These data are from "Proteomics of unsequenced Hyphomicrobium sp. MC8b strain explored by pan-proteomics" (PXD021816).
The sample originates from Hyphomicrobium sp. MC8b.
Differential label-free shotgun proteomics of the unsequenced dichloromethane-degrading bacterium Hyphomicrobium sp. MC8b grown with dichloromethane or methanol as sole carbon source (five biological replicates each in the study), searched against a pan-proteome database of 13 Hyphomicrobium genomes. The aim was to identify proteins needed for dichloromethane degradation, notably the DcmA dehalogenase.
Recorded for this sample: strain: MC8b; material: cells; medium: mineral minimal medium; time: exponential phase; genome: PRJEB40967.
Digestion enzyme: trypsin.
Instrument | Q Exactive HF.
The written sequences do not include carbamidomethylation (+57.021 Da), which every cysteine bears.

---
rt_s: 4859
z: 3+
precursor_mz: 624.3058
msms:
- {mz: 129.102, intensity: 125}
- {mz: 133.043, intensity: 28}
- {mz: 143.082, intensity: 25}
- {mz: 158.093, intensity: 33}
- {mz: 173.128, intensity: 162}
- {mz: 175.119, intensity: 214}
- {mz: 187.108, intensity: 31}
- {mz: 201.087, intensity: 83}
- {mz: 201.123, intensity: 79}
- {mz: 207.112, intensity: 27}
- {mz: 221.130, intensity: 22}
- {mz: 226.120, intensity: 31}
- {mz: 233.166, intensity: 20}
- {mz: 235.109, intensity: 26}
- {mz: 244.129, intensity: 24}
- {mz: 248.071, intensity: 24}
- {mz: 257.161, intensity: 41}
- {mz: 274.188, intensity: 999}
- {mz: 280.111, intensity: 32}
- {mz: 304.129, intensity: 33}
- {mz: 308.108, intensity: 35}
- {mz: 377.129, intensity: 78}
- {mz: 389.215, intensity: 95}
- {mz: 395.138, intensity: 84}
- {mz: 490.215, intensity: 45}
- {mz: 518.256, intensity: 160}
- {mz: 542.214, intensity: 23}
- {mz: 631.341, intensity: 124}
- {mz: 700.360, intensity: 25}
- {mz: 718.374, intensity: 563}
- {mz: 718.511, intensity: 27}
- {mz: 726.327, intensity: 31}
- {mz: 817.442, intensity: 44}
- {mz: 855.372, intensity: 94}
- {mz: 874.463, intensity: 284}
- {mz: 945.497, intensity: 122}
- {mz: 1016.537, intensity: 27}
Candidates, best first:
1) FSCFLAEAAGVSIEDVR, very strong, 99%
Modified residues: only the fixed ones; Formula: C82H127N21O27S; Theoretical neutral mass: 1869.8931 Da; Precursor error: +1.3 ppm; Neutral mass: 1869.896 Da
Identified fragments:
  133.043 imm C(cam)
  143.082 internal-AA
  158.093 y1-NH3
  173.128 internal-SI-CO
  175.119 y1
  187.108 internal-VS
  201.087 internal-AE
  201.123 internal-SI
  207.112 a2
  226.120 internal-GVS-H2O
  235.109 b2
  244.129 internal-GVS
  248.071 internal-SC
  257.161 y2-NH3
  274.188 y2
  280.111 internal-CF-CO
  308.108 internal-CF
  377.129 b3-H2O
  389.215 y3
  395.138 b3
  518.256 y4
  631.341 y5
  700.360 y6-H2O
  718.374 y6
  726.327 b6
  817.442 y7
  855.372 b7
  874.463 y8
  945.497 y9
  1016.537 y10